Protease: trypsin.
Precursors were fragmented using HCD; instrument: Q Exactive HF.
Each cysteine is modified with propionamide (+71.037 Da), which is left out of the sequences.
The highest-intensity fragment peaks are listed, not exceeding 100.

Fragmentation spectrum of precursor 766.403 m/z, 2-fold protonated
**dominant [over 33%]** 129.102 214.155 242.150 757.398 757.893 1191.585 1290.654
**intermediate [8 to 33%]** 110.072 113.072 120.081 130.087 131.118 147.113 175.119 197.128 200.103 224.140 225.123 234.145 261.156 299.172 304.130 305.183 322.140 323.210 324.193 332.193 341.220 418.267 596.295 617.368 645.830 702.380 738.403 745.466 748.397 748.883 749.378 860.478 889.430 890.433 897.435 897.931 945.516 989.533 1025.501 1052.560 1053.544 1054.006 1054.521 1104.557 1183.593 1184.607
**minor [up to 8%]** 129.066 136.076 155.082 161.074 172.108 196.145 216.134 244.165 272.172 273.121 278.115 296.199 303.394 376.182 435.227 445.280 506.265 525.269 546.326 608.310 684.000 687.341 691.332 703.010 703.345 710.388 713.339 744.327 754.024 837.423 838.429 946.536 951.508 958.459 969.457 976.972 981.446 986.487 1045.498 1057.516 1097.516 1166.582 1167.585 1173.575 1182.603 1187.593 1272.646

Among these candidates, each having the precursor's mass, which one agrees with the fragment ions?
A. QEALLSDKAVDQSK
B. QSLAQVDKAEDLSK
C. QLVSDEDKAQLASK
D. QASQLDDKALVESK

C

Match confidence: 99%
Fragment assignments:
y1 147.113
y2 234.145
y3 305.183
y4 418.267
y5 546.326
y6 617.368
y7 745.466
y8 860.478
y9 989.533
y10 1104.557
y11 1191.585
y11(2+) 596.295
y12 1290.654
y12(2+) 645.830
y13(2+) 702.380
b2 242.150
b3 341.220
b9 986.487
y1-H2O 129.102
y1-NH3 130.087
y2-H2O 216.134
y11-H2O 1173.575
y12-H2O 1272.646
b2-H2O 224.140
b2-NH3 225.123
b3-H2O 323.210
b3-NH3 324.193
b5-H2O 525.269
b8-H2O 897.435
b9-NH3 969.457
b10-NH3 1097.516
a2 214.155
prec-H2O(2+) 757.398
prec-NH3(2+) 757.893
int AQ-CO 172.108
int AQ 200.103